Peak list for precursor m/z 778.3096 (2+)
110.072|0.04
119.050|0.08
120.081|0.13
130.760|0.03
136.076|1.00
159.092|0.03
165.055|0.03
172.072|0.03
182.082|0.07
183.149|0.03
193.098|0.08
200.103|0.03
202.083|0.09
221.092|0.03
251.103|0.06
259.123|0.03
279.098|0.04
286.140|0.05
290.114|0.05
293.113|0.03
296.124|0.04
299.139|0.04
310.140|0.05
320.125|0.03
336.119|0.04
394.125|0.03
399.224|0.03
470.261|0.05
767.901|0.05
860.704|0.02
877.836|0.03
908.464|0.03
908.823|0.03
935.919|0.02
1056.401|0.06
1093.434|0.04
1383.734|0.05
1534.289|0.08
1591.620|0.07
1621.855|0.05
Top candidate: SNFGGGGSYNDFGNY, probability 90%
PTMs: none; Elemental formula: C68H86N18O25; Error: +2.2 ppm; Matched intensity: 58%; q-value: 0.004
What each peak is:
110.072|0.04 [n/a]
119.050|0.08 [n/a]
120.081|0.13 [F immonium]
130.760|0.03 [n/a]
136.076|1.00 [Y immonium]
159.092|0.03 [n/a]
165.055|0.03 [n/a]
172.072|0.03 [int. GN]
182.082|0.07 [y1]
183.149|0.03 [n/a]
193.098|0.08 [n/a]
200.103|0.03 [n/a]
202.083|0.09 [b2]
221.092|0.03 [n/a]
251.103|0.06 [int. SY]
259.123|0.03 [n/a]
279.098|0.04 [y2-NH3]
286.140|0.05 [n/a]
290.114|0.05 [n/a]
293.113|0.03 [n/a]
296.124|0.04 [y2]
299.139|0.04 [n/a]
310.140|0.05 [n/a]
320.125|0.03 [int. DFG]
336.119|0.04 [y3-NH3]
394.125|0.03 [n/a]
399.224|0.03 [n/a]
470.261|0.05 [n/a]
767.901|0.05 [n/a]
860.704|0.02 [n/a]
877.836|0.03 [n/a]
908.464|0.03 [n/a]
908.823|0.03 [n/a]
935.919|0.02 [n/a]
1056.401|0.06 [b11]
1093.434|0.04 [y10]
1383.734|0.05 [n/a]
1534.289|0.08 [n/a]
1591.620|0.07 [n/a]
1621.855|0.05 [n/a]

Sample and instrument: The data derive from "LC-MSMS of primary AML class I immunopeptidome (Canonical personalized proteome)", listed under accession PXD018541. The sample was sourced from Homo sapiens. Sample conditions: material: xenograft tumor from NSG mouse; clinical group: acute myeloid leukemia; extract: MHC class I peptides. Enzyme field: none; sample not digested. Spectra were acquired on Q Exactive HF.